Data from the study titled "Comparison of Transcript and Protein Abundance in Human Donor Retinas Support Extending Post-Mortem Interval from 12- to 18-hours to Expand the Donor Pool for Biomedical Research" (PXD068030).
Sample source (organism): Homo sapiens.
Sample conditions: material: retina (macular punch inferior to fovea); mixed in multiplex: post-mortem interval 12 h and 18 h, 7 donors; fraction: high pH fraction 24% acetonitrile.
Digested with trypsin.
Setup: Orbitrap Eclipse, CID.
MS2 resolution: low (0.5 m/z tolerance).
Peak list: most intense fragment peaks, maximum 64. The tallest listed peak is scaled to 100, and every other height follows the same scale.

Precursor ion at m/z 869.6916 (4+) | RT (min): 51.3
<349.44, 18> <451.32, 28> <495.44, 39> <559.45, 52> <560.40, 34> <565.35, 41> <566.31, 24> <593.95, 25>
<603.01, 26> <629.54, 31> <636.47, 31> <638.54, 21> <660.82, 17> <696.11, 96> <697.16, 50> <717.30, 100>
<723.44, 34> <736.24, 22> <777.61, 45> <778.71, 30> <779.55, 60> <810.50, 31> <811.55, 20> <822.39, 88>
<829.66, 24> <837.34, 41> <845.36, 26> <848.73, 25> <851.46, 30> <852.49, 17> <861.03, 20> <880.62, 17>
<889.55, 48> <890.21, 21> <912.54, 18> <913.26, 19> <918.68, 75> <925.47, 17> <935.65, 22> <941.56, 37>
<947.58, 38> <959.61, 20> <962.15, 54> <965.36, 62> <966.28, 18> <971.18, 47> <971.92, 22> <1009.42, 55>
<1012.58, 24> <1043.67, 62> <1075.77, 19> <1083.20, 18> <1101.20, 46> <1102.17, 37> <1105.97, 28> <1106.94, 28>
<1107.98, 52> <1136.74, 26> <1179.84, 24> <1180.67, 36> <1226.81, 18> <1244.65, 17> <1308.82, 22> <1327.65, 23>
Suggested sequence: (tmtpro)-AIAHYEQSADYYK(tmtpro)GEESN(deam)SSANK(tmtpro), 0.95
Mods: a TMTpro tag on the N-terminus, a TMTpro tag on K13, deamidation on N18 and a TMTpro tag on K23
Molecular formula: C133[13C]21H234N32[15N]6O52
Monoisotopic mass: 3474.7361 Da
Order not shown by the fragments: A1-H4
Fragment assignments:
mz,ion
349.44,b4^2
451.32,y1
495.44,b6^2
559.45,b7^2
565.35,y2
603.01,b8^2
636.47,y3
638.54,b9^2
696.11,b10^2 or y13^3
717.30,b13^3
723.44,y4
736.24,b14^3
777.61,b11^2
810.50,y5
811.55,y5 M+1
822.39,b16^3
851.46,b17^3
880.62,y11^2
889.55,b18^3
918.68,b19^3
925.47,y6
947.58,b20^3
962.15,y12^2
1009.42,b22^3
1012.58,y7
1043.67,y13^2
1101.20,y14^2
1136.74,y15^2
1308.82,y18^2
1327.65,y10